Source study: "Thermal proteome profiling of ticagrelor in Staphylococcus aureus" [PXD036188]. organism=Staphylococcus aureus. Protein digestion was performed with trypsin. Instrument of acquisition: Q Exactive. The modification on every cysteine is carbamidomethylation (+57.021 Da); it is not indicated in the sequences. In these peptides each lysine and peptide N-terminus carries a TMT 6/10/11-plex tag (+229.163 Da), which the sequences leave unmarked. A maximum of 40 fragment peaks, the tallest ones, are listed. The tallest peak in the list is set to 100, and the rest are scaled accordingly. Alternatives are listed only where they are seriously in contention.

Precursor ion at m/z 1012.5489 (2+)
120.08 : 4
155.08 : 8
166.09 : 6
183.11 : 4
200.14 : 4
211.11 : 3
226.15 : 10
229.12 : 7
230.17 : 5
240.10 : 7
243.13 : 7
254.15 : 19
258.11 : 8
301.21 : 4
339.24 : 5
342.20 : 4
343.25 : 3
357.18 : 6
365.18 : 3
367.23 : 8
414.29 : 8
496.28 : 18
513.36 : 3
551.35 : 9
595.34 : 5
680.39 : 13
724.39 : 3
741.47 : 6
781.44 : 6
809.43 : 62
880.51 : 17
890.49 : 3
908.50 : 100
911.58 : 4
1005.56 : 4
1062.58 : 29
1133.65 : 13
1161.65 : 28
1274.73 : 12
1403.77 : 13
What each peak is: {"b6": 908.50, "b5": 809.43, "b8": 1062.58, "b9": 1161.65, "internal-VPG": 254.15, "internal-PGVIE": 496.28, "a6": 880.51, "b11": 1403.77, "a9": 1133.65, "b4": 680.39, "b10": 1274.73, "b3": 551.35, "internal-EQ": 258.11, "internal-PGVI": 367.23, "b2": 414.29, "internal-PG": 155.08, "internal-EQ-18": 240.10, "internal-IE": 243.13, "internal-EV": 229.12, "a5": 781.44, "internal-VEQ": 357.18, "y1": 166.09, "tag ion": 230.17, "internal-PGVIEV": 595.34, "b1": 301.21, "b7": 1005.56, "internal-VIE": 342.20, "immonium F": 120.08, "b6-18": 890.49, "internal-EV-18": 211.11}
Proposed peptide: ALHEEVPGVIEVEQVF [0.99]
Modified residues: only the fixed ones; Explained intensity: 90%; Bonds covered: 12 of 15; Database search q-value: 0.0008